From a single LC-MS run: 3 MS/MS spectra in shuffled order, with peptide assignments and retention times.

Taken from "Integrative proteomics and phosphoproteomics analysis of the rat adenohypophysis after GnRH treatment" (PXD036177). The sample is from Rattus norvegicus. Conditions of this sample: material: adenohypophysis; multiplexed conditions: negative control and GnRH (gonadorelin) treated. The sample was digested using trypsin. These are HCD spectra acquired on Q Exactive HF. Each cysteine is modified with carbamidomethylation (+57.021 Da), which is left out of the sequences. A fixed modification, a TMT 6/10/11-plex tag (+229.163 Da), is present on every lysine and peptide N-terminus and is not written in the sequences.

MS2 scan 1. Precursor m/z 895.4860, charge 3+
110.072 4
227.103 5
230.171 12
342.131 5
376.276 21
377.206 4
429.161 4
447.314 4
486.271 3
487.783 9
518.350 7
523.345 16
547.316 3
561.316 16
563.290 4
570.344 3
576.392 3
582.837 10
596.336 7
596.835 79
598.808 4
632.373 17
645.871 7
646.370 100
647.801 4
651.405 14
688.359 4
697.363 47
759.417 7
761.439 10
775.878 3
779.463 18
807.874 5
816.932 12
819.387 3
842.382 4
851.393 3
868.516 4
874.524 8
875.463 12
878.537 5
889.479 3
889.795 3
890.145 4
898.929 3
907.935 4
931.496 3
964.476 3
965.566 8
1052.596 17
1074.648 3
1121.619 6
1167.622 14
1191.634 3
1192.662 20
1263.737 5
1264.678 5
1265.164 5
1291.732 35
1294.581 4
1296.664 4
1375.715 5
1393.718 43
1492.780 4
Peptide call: EKEEFAVPEN[+0.9840]SSVQQFK [99%]
Peak annotations: 646.37 b7++; 596.84 b6++; 697.36 y10++; 1393.72 y10; 1291.73 b7; 376.28 y1; 1192.66 b6; 779.46 y4; 1052.60 y7; 523.35 y2; 561.32 b5++; 651.41 y3; 1167.62 y8; 230.17 tag ion; 816.93 b10++; 487.78 b4++; 965.57 y6; 759.42 b9++; 1121.62 b5; 227.10 int(PE); 1263.74 a7; 342.13 int(PEN[+0.9840]); 878.54 y5; 1375.72 y10-H2O; 429.16 int(PEN[+0.9840]S); 1296.66 y9; 688.36 y10-H2O++; 1492.78 y11; 889.48 parent-H2O+++
RT (min): 39.8

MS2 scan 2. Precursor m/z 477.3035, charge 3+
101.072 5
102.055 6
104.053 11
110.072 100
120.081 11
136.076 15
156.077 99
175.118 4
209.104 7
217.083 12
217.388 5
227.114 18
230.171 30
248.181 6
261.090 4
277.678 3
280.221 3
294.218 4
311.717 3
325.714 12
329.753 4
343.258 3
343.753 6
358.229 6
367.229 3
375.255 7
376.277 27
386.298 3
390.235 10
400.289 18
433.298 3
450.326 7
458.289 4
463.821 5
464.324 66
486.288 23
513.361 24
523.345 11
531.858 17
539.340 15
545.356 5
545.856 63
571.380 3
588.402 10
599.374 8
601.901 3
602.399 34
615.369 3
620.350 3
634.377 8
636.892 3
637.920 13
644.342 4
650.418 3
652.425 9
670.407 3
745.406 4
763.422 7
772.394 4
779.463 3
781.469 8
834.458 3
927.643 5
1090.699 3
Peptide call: KVIQYLAH [99%]
Peak annotations: 110.07 immonium H; 156.08 y1; 464.32 b4++; 545.86 b5++; 602.40 b6++; 230.17 tag ion; 227.11 y2; 136.08 immonium Y; 637.92 b7++; 209.10 y2-H2O; 343.75 b2++; 101.07 immonium Q; 927.64 b4; 294.22 b1++; 1090.70 b5
RT (min): 33.9

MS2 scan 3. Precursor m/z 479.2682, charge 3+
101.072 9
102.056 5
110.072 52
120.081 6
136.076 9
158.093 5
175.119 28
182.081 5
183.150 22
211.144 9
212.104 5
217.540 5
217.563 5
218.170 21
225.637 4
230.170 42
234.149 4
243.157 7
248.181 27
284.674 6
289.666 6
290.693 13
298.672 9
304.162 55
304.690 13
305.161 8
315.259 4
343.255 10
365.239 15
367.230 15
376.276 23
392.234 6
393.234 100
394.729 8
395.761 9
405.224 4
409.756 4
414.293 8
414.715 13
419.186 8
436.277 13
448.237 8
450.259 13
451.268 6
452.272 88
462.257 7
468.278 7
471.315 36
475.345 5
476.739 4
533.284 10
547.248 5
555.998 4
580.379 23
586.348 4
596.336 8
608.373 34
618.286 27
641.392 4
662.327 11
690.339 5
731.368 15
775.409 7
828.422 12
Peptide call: IAGHPLAQN[+0.9840]ER [99%]
Peak annotations: 304.16 y2; 110.07 immonium H; 230.17 tag ion; 471.32 b3; 608.37 b4; 175.12 y1; 618.29 y5; 580.38 a4; 731.37 y6; 304.69 b4++; 414.72 y7++; 436.28 b7-H2O++; 828.42 y7; 343.26 b1; 101.07 immonium Q; 414.29 b2; 419.19 y3; 547.25 y4; 158.09 y1-NH3; 102.06 immonium E; 409.76 b6++; 315.26 a1; 405.22 int(GHPL)
RT (min): 18.6